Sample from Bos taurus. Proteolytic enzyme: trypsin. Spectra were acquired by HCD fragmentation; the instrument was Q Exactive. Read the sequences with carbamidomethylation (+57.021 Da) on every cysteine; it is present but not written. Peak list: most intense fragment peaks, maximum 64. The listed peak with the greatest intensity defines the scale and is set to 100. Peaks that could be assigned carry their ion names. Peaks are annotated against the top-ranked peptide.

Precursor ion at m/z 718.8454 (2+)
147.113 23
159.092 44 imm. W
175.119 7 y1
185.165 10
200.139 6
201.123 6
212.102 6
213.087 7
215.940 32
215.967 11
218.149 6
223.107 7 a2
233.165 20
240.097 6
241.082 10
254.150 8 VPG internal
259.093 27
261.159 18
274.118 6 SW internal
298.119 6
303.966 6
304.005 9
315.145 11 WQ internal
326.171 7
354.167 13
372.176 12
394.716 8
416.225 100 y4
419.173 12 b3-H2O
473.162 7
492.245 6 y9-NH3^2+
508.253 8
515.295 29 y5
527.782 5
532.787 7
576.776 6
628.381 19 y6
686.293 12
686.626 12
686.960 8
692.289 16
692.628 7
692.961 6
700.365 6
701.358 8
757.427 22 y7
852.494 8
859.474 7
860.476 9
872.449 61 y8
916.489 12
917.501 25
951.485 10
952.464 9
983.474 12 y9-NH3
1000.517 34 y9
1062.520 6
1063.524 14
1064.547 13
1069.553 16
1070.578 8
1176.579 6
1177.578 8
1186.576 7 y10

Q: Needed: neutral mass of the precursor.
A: 1435.676 Da. Working: subtract the proton mass 1.00728 from the m/z, then multiply by 2.

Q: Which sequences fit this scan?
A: YSWQDEIVPGSR (prob. 0.99)

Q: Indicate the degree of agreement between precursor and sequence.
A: Referenced to the computed m/z of 718.8439, the error is +2.1 ppm.

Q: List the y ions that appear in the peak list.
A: y1, y4, y5, y6, y7, y8, y9 and y10.

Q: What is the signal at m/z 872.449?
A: The signal at m/z 872.449 corresponds to y8, namely the last 8 residues (DEIVPGSR), charge 1+.

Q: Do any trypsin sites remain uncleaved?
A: No.